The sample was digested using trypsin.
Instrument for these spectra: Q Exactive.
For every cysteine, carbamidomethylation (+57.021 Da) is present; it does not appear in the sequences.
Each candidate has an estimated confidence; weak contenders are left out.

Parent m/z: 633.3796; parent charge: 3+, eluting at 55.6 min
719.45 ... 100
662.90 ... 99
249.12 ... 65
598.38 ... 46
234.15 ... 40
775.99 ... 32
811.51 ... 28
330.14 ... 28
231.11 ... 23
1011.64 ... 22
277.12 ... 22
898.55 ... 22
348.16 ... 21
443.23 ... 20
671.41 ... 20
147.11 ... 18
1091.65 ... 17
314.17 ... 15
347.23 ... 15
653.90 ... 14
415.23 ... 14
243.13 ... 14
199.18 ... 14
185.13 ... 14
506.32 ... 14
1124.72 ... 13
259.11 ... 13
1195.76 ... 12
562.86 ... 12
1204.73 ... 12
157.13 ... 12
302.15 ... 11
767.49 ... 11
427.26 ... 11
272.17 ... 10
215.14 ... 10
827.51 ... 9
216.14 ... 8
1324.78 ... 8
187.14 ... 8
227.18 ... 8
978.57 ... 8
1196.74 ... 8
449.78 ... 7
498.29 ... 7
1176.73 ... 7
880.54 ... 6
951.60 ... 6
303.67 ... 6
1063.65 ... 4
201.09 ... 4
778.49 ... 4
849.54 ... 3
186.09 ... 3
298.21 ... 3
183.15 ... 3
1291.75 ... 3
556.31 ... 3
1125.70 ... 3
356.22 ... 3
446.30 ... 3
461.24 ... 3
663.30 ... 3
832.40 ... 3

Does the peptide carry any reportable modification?
Negative.

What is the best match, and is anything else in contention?
EFALLEALLARPGAVLSK (99%)

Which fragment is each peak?
719.45 y14++ | 662.90 y13++ | 249.12 a2 | 598.38 y12++ | 234.15 y2 | 775.99 y15++ | 811.51 y16++ | 330.14 b3-H2O | 1011.64 y10 | 277.12 b2 | 898.55 y9 | 348.16 b3 | 443.23 b4-H2O | 671.41 y7 | 147.11 y1 | 314.17 internal LEA | 347.23 y3 | 653.90 y13-H2O++ | 243.13 internal LE | 199.18 internal LL-CO | 185.13 internal AL | 506.32 y10++ | 1124.72 y11 | 259.11 b2-H2O | 1195.76 y12 | 562.86 y11++ | 157.13 internal AL-CO | 427.26 internal ALLE | 215.14 y4-NH3++ | 827.51 y8 | 216.14 y2-H2O | 227.18 internal LL | 449.78 y9++ | 880.54 y9-H2O | 201.09 internal EA | 298.21 internal ALL | 556.31 b5-H2O | 356.22 internal LLE | 446.30 y4 | 461.24 b4

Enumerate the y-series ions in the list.
y1, y2, y3, y4, y7, y8, y9, y10, y11, y12, y13, y14, y15 and y16.